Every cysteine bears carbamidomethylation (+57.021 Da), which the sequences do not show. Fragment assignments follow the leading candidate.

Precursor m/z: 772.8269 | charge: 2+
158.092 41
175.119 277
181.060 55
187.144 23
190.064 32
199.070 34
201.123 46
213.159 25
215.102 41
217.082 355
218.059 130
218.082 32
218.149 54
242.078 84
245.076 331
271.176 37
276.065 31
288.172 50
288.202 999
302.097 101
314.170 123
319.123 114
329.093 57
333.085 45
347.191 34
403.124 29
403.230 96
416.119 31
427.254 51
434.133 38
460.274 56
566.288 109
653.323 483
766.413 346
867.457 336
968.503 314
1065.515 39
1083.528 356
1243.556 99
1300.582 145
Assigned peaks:
y1-NH3	158.09
y1	175.12
int(GC-CO)	190.06
int(LS)	201.12
a2	217.08
int(GC)	218.06
b2	245.08
y2-NH3	271.18
int(CD)	276.07
y2	288.20
b3	302.10
int(GCD)	333.09
y3	403.23
int(GCDT)	434.13
y4	566.29
y5	653.32
y6	766.41
y7	867.46
y8	968.50
y9-H2O	1065.52
y9	1083.53
y10	1243.56
y11	1300.58
Candidates:
#1 DEGCDTTLSYDIR, very high
Theoretical neutral mass: 1543.6461 Da | Mass error: -4.4 ppm | From protein: Glycolipid-binding domain-containing protein (SPO0134, Q5LWT3) | Order not shown by the fragments: D1-E2

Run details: Species in the dataset: Alteromonas macleodii and Ruegeria pomeroyi DSS-3. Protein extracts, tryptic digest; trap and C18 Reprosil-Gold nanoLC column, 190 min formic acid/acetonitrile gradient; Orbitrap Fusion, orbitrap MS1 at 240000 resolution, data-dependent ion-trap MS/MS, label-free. Conditions of this sample: strain: DSS-3; material: cells; medium: acetate. Digested with trypsin. Instrument = Orbitrap Fusion.